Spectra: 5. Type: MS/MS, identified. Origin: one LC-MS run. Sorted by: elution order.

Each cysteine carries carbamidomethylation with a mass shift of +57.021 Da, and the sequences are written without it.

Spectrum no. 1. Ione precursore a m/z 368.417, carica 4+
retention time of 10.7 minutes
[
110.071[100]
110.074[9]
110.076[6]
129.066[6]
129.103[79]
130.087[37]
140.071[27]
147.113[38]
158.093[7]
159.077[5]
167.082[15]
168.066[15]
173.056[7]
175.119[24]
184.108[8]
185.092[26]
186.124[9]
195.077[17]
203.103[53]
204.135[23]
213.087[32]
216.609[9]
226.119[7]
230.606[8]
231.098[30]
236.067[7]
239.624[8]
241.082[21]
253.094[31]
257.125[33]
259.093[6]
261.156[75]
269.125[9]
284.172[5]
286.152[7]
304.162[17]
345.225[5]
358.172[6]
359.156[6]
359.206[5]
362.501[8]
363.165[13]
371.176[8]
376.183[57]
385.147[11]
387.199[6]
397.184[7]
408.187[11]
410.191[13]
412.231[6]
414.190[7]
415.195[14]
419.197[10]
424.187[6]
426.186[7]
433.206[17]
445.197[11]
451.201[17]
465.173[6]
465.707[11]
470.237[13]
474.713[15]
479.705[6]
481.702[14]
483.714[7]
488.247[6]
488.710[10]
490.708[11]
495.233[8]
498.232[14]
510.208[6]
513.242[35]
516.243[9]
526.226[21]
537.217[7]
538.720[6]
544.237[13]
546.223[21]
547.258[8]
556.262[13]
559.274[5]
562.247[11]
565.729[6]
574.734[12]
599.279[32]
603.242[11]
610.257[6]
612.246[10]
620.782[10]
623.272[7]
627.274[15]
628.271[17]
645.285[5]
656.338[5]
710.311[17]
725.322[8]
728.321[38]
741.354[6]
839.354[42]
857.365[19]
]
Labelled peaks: y1 (147.113), y2 (204.135), y3 (261.156), y4 (376.183), y5 (513.242), y5^2 (257.125), y6 (628.271), y7 (725.322), y7^2 (363.165), y10^2 (556.262), y10^3 (371.176), y11^2 (620.782), y11^3 (414.190), b2 (231.098), b5 (645.285), b8^2 (479.705), y1-H2O (129.103), y1-NH3 (130.087), y2-H2O (186.124), y4-H2O (358.172), y4-NH3 (359.156), y5-H2O (495.233), y6-H2O (610.257), y10-H2O^2 (547.258), b2-H2O (213.087), b5-H2O (627.274), b6-H2O (728.321), a2 (203.103), internal-DG (173.056), internal-EE-H2O (241.082), internal-N[Deamidated]H (253.094), internal-EE (259.093), internal-ER (286.152), internal-ERT (387.199), internal-EER-H2O (397.184), internal-EER (415.195), internal-PN[Deamidated]HD (465.173), internal-RTPN[Deamidated] (470.237), internal-EERT (516.243), internal-EEER (544.237), H immonium (110.071)
Candidates, best first:
1) TEEERTPN[Deamidated]HDGGK (confident, 99%)
Intensity explained: 57%; Protein match: Neural cell adhesion molecule 1 (NCAM1, P13591); Location: 793-805; Taxon: Homo sapiens; Residues the ladder does not order: T1-E2, E4-R5

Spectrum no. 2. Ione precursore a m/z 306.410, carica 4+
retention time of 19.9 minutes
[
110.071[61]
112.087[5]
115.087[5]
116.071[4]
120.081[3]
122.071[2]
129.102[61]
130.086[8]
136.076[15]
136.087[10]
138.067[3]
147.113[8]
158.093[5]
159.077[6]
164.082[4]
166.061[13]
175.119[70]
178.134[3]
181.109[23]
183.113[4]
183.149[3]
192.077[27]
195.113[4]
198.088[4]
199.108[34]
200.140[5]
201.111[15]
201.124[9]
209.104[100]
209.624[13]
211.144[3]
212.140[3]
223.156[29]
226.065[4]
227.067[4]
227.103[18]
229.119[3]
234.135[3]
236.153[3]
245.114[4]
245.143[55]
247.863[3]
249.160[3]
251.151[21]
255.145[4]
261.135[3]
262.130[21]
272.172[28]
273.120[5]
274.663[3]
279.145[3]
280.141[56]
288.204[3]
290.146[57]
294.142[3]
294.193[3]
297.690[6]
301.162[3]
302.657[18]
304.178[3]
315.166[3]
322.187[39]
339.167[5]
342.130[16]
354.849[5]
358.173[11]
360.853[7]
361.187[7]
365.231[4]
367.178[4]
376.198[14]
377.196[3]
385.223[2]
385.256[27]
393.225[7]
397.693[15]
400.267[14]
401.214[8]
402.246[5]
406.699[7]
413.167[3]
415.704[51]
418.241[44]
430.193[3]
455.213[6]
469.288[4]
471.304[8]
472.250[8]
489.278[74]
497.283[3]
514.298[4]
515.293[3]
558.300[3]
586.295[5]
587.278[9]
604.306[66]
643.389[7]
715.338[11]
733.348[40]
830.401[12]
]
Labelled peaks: y1 (175.119), y2 (290.146), y3 (418.241), y3^2 (209.624), y4 (489.278), y4^2 (245.143), y5 (604.306), y5^2 (302.657), y6 (733.348), y6^2 (367.178), y7 (830.401), y7^2 (415.704), y8^2 (472.250), y8^3 (315.166), y9^3 (360.853), b3 (280.141), b4 (393.225), y1-NH3 (158.093), y2-NH3 (273.120), y3-NH3 (401.214), y3-NH3^2 (201.111), y5-H2O (586.295), y5-NH3 (587.278), y5-NH3^2 (294.142), y6-H2O (715.338), y6-H2O^2 (358.173), y7-H2O^2 (406.699), b3-H2O (262.130), b6-H2O^2 (301.162), a2 (115.087), a4 (365.231), internal-AH-CO (181.109), internal-IP-CO (183.149), internal-PE-CO (199.108), internal-AK (200.140), internal-AH (209.104), internal-IP (211.144), internal-HI-CO (223.156), internal-PE (227.103), internal-HI (251.151), internal-AHI (322.187), internal-PEN[Deamidated] (342.130), internal-PEN[Deamidated]A (413.167), internal-N[Deamidated]AKD (430.193), internal-IPEN[Deamidated] (455.213), H immonium (110.071), R-NH3 immonium (112.087), y9^3 isotope (361.187)
Candidates, best first:
1) AAHIPEN[Deamidated]AKDR (confident, 99%)
Intensity explained: 73%; Protein match: Retinol-binding protein 3 (RBP3, P10745); Location: 1000-1010; Taxon: Homo sapiens; Residues the ladder does not order: none

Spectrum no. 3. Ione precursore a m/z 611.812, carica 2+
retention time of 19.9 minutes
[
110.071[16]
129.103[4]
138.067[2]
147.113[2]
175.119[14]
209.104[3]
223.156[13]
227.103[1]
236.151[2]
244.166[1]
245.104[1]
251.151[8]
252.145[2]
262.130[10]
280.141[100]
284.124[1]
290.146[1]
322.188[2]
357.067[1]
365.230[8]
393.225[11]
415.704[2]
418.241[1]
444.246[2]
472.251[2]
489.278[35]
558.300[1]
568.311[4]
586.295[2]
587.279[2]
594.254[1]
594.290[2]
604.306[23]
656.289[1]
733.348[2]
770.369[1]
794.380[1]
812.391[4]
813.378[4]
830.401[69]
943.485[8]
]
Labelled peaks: y1 (175.119), y2 (290.146), y3 (418.241), y4 (489.278), y5 (604.306), y6 (733.348), y7 (830.401), y7^2 (415.704), y8 (943.485), y8^2 (472.251), b3 (280.141), b4 (393.225), y5-H2O (586.295), y5-NH3 (587.279), y7-H2O (812.391), y7-NH3 (813.378), b3-H2O (262.130), a3 (252.145), a4 (365.230), internal-AH (209.104), internal-HI-CO (223.156), internal-PE (227.103), internal-HI (251.151), internal-AHI (322.188), internal-PEN[Deamidated]AKD (656.289), H immonium (110.071)
Candidates, best first:
1) AAHIPEN[Deamidated]AKDR (confident, 99%)
Intensity explained: 92%; Protein match: Retinol-binding protein 3 (RBP3, P10745); Location: 1000-1010; Taxon: Homo sapiens; Residues the ladder does not order: A1-H3

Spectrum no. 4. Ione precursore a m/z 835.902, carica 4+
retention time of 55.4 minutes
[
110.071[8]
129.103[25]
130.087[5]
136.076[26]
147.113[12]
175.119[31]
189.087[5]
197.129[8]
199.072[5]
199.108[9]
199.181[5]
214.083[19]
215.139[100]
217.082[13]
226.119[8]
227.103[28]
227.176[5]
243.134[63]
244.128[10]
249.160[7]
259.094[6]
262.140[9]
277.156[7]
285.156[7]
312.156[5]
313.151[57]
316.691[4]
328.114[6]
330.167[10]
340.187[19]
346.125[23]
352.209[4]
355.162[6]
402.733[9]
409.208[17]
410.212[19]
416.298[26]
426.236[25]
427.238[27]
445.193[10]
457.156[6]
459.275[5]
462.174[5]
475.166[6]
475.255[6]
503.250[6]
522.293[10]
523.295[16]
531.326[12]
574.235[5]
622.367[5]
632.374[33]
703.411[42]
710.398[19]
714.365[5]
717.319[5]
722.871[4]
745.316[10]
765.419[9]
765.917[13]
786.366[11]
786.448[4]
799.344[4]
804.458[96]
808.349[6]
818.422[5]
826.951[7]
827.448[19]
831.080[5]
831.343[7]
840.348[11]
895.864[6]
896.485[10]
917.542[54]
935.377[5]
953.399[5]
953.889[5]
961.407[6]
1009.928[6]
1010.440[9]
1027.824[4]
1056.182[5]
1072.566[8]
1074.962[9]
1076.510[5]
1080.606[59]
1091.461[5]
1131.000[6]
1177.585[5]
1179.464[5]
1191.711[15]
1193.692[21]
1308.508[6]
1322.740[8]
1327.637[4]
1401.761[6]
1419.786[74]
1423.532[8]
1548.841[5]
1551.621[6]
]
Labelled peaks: y1 (175.119), y3 (416.298), y4 (531.326), y5 (632.374), y5^2 (316.691), y6 (703.411), y6^2 (352.209), y7 (804.458), y7^2 (402.733), y8 (917.542), y8^2 (459.275), y9 (1080.606), y10 (1193.692), y11 (1322.740), y12 (1419.786), y12^2 (710.398), y20^2 (1177.585), y21^3 (831.080), y22^2 (1327.637), y27^3 (1076.510), b2 (243.134), b3 (330.167), b16^2 (961.407), b19^2 (1131.000), y7-H2O (786.448), y13-H2O^2 (765.419), y13-NH3^2 (765.917), b3-H2O (312.156), a2 (215.139), internal-ES-CO (189.087), internal-ES-H2O (199.072), internal-PE-CO (199.108), internal-ES (217.082), internal-QP (226.119), internal-PE (227.103), internal-DK (244.128), internal-IY-CO (249.160), internal-EE (259.094), internal-IY (277.156), internal-ESE-H2O (328.114), internal-PEI (340.187), internal-ESE (346.125), internal-QPE (355.162), internal-SEEV (445.193), internal-ESEE (475.166), internal-PEIY (503.250), H immonium (110.071), Y immonium (136.076)
Candidates, best first:
1) IESEEVYHGTM[Oxidation]EEDKQPEIYLTATDLKR (confident, 99%)
Intensity explained: 65%; Protein match: Interphotoreceptor matrix proteoglycan 1 (IMPG1, Q17R60); Location: 330-357; Taxon: Homo sapiens; Residues the ladder does not order: E4-V6, G9-Q16, L26-K27

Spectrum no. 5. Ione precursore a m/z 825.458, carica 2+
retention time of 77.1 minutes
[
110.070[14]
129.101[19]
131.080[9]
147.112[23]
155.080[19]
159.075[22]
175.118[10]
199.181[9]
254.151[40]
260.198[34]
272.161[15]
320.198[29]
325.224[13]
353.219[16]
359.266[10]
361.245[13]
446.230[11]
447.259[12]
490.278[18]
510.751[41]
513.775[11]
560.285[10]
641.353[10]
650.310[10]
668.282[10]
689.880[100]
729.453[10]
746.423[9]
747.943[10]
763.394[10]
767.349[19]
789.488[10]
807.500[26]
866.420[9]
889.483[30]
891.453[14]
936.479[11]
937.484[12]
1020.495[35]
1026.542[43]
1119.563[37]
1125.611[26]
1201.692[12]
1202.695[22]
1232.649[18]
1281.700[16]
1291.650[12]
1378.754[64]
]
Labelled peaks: y1 (147.112), y2 (260.198), y3 (359.266), y6 (729.453), y7 (889.483), y8 (1026.542), y8^2 (513.775), y9 (1125.611), y11 (1281.700), y11^2 (641.353), y12 (1378.754), y12^2 (689.880), y13^2 (746.423), b2 (159.075), b3 (272.161), b12 (1291.650), y1-H2O (129.101), b3-H2O (254.151), a2 (131.080), internal-PG (155.080), internal-PGVV (353.219), internal-PGVVH (490.278), internal-PGVVHC (650.310), H immonium (110.070)
Candidates, best first:
1) SALPGVVHCLQEVLK (confident, 99%)
Intensity explained: 59%; Protein match: Retinol-binding protein 3 (RBP3, P10745); Location: 324-338; Taxon: Homo sapiens; Residues the ladder does not order: S1-A2, G5-V6, L10-E12

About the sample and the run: The sample was taken from Homo sapiens. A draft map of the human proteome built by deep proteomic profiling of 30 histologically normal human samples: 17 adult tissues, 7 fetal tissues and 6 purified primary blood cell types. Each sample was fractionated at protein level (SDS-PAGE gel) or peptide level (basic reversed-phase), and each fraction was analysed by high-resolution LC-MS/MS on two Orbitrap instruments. Sample conditions: clinical group: histologically normal; time: adult; material: retina; extract: SDS-PAGE gel protein fractionation; method: gel fractionation, LTQ Orbitrap Elite; fraction: 05. The protein sample was treated with trypsin for digestion. The experiment used HCD for fragmentation.